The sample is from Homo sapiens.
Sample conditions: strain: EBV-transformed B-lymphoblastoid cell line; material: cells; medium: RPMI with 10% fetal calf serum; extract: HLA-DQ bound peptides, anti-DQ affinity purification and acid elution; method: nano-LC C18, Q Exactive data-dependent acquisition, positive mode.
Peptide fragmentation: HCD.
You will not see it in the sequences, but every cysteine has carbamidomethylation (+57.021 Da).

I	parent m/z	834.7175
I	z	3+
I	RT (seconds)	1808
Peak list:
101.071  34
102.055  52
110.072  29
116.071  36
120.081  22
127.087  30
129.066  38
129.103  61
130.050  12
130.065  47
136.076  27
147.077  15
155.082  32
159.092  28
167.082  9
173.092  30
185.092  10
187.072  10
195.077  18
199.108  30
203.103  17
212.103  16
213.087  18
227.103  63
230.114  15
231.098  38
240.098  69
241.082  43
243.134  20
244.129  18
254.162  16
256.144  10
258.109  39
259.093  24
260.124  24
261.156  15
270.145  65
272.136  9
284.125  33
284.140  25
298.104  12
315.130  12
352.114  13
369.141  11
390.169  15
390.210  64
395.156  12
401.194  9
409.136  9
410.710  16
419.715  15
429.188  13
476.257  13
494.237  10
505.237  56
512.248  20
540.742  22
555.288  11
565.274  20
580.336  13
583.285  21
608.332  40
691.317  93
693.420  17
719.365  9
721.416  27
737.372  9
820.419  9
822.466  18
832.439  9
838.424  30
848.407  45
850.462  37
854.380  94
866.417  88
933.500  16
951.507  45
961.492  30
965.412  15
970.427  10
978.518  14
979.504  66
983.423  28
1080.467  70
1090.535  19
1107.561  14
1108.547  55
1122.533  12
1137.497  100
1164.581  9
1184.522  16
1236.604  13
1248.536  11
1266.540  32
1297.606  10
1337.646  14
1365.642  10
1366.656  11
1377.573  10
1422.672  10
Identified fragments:
- immonium Q, 101.071
- a1, 102.055
- GP-CO internal, 127.087
- immonium Y, 136.076
- GP internal, 155.082
- immonium W, 159.092
- EG internal, 187.072
- EP-CO internal, 199.108
- EP internal, 227.103
- EQ-CO internal, 230.114
- a2, 231.098
- EQ-H2O internal, 240.098
- b2-H2O, 241.082
- IE internal, 243.134
- PR internal, 254.162
- PW-CO internal, 256.144
- EQ internal, 258.109
- b2, 259.093
- DR internal, 272.136
- EGP internal, 284.125
- PW internal, 284.140
- QEG internal, 315.130
- PEY internal, 390.169
- y3, 390.210
- b4-H2O, 494.237
- y4, 505.237
- b4, 512.248
- y8^2, 540.742
- a5, 555.288
- b5-H2O, 565.274
- b5, 583.285
- PRAPW internal, 608.332
- y5, 691.317
- PRAPWI internal, 721.416
- a7, 838.424
- b7-H2O, 848.407
- y6, 854.380
- b7, 866.417
- a8, 951.507
- b8-H2O, 961.492
- y7-H2O, 965.412
- b8, 979.504
- y7, 983.423
- y8, 1080.467
- b9-H2O, 1090.535
- b9, 1108.547
- y18^2, 1122.533
- y9, 1137.497
- b10, 1236.604
- y10-H2O, 1248.536
- y10, 1266.540
- a11, 1337.646
- b11, 1365.642
- b11 13C, 1366.656
- y11-NH3, 1377.573
- b12, 1422.672
Suggested sequence: EEPRAPWIEQEGPEYWDRNT
Est. probability: 99%
Other contenders: nothing close
Modified residues: none
Elemental formula: C111H156N30O37
Precursor mass error: +2.4 ppm
Backbone bonds with an ion: 14 of 19
Observed mass: 2501.131 Da
Order not shown by the fragments: P3-R4, P6-W7, R18-T20